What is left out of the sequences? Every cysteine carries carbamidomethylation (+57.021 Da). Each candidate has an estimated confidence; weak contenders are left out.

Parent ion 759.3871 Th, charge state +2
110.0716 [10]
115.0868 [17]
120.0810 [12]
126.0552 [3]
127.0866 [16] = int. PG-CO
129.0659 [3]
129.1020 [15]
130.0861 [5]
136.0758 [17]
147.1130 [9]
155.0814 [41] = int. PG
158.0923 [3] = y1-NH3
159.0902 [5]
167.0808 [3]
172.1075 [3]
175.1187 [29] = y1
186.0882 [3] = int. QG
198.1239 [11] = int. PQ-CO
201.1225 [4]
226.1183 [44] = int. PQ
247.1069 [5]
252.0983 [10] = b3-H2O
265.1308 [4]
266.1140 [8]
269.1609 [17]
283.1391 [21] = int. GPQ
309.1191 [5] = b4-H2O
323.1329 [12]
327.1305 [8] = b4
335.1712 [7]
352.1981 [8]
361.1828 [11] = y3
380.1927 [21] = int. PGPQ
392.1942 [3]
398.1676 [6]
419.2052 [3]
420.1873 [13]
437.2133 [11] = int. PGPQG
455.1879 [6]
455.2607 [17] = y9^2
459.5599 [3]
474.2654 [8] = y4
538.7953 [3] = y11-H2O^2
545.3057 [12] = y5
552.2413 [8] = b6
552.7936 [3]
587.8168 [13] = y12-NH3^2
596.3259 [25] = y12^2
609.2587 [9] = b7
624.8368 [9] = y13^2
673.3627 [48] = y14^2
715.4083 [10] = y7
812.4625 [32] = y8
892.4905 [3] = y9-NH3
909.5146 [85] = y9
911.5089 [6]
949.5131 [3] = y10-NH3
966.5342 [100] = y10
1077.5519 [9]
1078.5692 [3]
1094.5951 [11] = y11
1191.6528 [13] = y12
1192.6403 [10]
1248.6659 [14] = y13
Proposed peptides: {"GDPGPQGPPGLALGER": 0.99}
Monoisotopic mass: 1516.7634 Da
Precursor error: -2.5 ppm
Precursor neutral mass: 1516.760 Da
Residues the ladder does not order: G1-D2, G10-L11, G14-E15

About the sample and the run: The specimen is from Homo sapiens. Protein cleavage by trypsin. Acquired with HCD fragmentation.